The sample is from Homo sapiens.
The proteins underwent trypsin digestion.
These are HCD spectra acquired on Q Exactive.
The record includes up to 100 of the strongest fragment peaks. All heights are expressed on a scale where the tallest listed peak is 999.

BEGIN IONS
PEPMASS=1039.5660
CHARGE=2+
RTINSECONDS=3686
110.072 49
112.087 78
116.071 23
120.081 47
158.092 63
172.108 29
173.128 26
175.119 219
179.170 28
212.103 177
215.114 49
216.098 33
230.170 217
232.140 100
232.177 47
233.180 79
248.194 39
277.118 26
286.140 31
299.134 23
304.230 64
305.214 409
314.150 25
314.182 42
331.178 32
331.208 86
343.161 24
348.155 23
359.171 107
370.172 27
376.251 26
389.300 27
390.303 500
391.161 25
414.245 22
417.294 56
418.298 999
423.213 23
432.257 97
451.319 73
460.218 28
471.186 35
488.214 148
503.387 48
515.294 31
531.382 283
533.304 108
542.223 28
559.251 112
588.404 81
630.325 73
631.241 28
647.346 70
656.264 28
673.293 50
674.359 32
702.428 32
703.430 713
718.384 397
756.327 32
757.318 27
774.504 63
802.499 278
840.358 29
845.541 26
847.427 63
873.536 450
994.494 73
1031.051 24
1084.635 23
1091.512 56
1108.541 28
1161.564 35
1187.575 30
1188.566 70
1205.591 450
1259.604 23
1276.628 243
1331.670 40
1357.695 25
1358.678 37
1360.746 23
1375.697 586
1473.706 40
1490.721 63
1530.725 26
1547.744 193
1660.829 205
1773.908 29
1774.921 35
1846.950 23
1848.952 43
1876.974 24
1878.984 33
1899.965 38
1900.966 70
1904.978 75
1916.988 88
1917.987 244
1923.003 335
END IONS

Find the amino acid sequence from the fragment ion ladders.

Precursor: m/z 1039.5660; charge: 2+; neutral mass: 2077.117 Da.

For the y series, read from the C-terminus and start from water plus a proton (19.018):
y1 175.119: +156.101 = R
y2 232.140: +57.021 = G
y3 331.208: +99.068 = V
y4 432.257: +101.049 = T
y5 533.304: +101.047 = T
y6 647.346: +114.042 = N
y7 718.384: +71.038 = A
y8 847.427: +129.043 = E
y9 994.494: +147.067 = F
y10 1108.541: +114.047 = N
y11 1205.591: +97.050 = P
y12 1276.628: +71.037 = A
y13 1375.697: +99.069 = V
y14 1490.721: +115.024 = D
y15 1547.744: +57.023 = G
y16 1660.829: +113.085 = L/I
Interval from the last y ion to the full peptide (MH+): 417.30 = L/I with the terminal +304.21

The b ladder begins at 1.007 (a proton) and is read from the N-terminus:
b1 418.298: +417.291 = L/I with the terminal +304.21
b2 531.382: +113.084 = L/I
b3 588.404: +57.022 = G
b4 703.430: +115.026 = D
b5 802.499: +99.069 = V
b6 873.536: +71.037 = A
b8 1084.635: +211.099 = a gap that fits N + P (order open)
b10 1360.746: +276.111 = a gap that fits E + F (order open)

The spectrum matches [TMTpro]-LLGDVAPNFEANTTVGR, whose calculated mass is 2077.113 Da. Note that the steps do not separate L from I.

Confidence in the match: 0.99
Ion assignments:
418.298  b1
703.430  b4
1375.697  y13
390.303  a1
873.536  b6
1205.591  y11
305.214  cleaved tag
718.384  y7
531.382  b2
802.499  b5
1276.628  y12
175.119  y1
1660.829  y16
1547.744  y15
212.103  internal PN
488.214  internal PNFE
559.251  internal PNFEA
533.304  y5
359.171  internal PNF
232.140  y2
432.257  y4
331.208  y3
588.404  b3
112.087  Imm-R-NH3
630.325  y6-NH3
994.494  y9
1188.566  y11-NH3
647.346  y6
158.092  y1-NH3
774.504  a5
1490.721  y14
847.427  y8
1091.512  y10-NH3
673.293  internal PNFEAN
215.114  y2-NH3
503.387  a2
120.081  Imm-F
314.182  y3-NH3
1473.706  y14-NH3
1358.678  y13-NH3
216.098  internal NT
286.140  internal LGD
515.294  y5-H2O
1187.575  y11-H2O
1108.541  y10
845.541  a6
1530.725  y15-NH3
277.118  internal FE
391.161  internal NFE
1357.695  y13-H2O
343.161  internal GDVA
1031.051  parent-NH3++
1360.746  b10
1084.635  b8
1259.604  y12-NH3
348.155  internal FEA
414.245  y4-H2O